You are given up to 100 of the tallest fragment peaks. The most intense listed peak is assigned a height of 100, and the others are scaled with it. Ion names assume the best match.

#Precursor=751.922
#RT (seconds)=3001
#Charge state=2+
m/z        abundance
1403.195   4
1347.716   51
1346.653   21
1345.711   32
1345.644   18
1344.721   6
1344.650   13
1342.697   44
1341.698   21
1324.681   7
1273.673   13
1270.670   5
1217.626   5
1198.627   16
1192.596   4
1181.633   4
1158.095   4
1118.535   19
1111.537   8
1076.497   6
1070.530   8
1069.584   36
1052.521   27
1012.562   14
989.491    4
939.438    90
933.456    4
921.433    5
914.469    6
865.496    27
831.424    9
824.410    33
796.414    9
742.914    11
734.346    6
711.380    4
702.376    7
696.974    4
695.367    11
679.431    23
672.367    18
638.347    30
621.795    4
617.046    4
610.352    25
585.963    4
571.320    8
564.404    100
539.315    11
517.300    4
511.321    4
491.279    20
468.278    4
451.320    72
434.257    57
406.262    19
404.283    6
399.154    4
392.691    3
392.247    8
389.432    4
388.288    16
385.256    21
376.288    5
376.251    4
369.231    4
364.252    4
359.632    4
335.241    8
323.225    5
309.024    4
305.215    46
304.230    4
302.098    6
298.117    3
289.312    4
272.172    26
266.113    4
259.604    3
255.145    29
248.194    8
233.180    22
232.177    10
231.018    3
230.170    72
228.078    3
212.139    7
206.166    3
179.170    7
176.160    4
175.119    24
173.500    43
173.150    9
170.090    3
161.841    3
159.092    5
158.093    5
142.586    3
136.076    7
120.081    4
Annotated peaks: 120.081 is imm. F, 302.098 is int GED, 305.215 is tag ion, 406.262 is a1, 434.257 is b1, 451.320 is y1, 491.279 is b2, 564.404 is y2, 610.352 is a3, 638.347 is b3, 679.431 is y3, 695.367 is b4, 742.914 is precursor-H2O^2+, 796.414 is a5, 824.410 is b5, 865.496 is y5, 921.433 is b6-H2O, 939.438 is b6, 1012.562 is y6, 1052.521 is b7, 1069.584 is y7
Candidate: (tmtpro)-EGFGEDLK(tmtpro)
Certainty: 0.99
Mods: a TMTpro tag on the N-terminus and a TMTpro tag on K8
Elemental formula: C55[13C]14H109N11[15N]4O21
Theoretical neutral mass: 1501.8274 Da
Explained intensity: 45%
Cleavages seen: 7 of 7
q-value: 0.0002
Taxon: Rattus norvegicus
Neutral mass: 1501.829 Da

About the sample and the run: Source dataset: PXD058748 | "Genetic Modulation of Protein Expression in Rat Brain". The biological source of the sample is Rattus norvegicus. Sample details: material: whole brain. Digestion protease: trypsin. Mass spectrometer: Orbitrap Fusion. Fragmentation method: HCD.